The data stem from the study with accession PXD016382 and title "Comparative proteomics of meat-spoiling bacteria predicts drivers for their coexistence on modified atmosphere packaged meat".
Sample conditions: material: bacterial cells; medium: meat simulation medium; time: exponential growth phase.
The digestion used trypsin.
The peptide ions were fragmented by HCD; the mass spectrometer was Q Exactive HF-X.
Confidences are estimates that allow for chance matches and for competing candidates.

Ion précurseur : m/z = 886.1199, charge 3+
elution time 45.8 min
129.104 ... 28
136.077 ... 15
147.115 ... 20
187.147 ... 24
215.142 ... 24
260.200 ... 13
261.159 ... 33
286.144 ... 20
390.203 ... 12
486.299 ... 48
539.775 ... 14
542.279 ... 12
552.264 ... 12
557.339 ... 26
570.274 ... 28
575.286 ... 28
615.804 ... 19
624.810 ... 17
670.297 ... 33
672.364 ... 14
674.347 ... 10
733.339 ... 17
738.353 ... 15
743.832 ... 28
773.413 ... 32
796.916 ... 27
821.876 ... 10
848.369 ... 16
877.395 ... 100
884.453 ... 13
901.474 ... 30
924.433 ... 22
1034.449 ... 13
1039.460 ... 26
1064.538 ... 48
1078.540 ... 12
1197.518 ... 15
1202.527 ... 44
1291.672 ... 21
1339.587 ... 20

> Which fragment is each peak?
129.104	y1-H2O+
136.077	imm(Y)
147.115	y1+
187.147	a2+
215.142	b2+
260.200	y2+
486.299	y4+
539.775	b9++
557.339	y5+
624.810	b11-H2O++
672.364	y6+
674.347	b12-H2O++
773.413	y7+
796.916	b14++
884.453	y8-NH3+
901.474	y8+
1064.538	y9+
1078.540	b9+
1291.672	y11+

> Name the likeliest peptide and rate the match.
TLLQEHNNQSTVNLYQTDAPELK, 90%
Probable co-eluting peptide: EGVFHYDWYGQENK [z=2] - y2+ 261.159, b3+ 286.144, y3+ 390.203, b5+ 570.274, y5+ 575.286, b6+ 733.339, y6+ 738.353, b7+ 848.369, y7+ 924.433, b8+ 1034.449, y8+ 1039.460, b9+ 1197.518, y9+ 1202.527, y10+ 1339.587